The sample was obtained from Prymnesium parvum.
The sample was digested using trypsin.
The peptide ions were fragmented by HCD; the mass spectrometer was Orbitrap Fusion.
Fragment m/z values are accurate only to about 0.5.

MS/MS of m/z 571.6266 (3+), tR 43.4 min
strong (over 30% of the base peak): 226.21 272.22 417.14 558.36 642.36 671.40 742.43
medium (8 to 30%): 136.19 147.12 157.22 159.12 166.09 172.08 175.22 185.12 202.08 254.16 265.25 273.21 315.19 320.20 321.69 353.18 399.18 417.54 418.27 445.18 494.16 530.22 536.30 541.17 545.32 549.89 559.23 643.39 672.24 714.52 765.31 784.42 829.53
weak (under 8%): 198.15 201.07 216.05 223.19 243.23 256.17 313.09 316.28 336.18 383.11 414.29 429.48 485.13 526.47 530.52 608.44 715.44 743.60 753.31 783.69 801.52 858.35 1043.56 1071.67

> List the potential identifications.
RGGSSLLASNQPKPPGM[+15.9949] 0.99

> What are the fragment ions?
417.14 (y4) | 558.36 (b6) | 642.36 (y6) | 671.40 (b7) | 742.43 (b8) | 643.39 (y6 13C) | 136.19 (b3²⁺) | 445.18 (b5) | 829.53 (b9) | 559.23 (b6 13C) | 672.24 (b7 13C) | 166.09 (y1) | 254.16 (b3-NH3) | 320.20 (y3) | 321.69 (y6²⁺) | 545.32 (y5) | 536.30 (b11²⁺) | 399.18 (y4-H2O) | 336.18 (b7²⁺) | 743.60 (b8 13C) | 1071.67 (b11) | 753.31 (y7-NH3) | 243.23 (a3)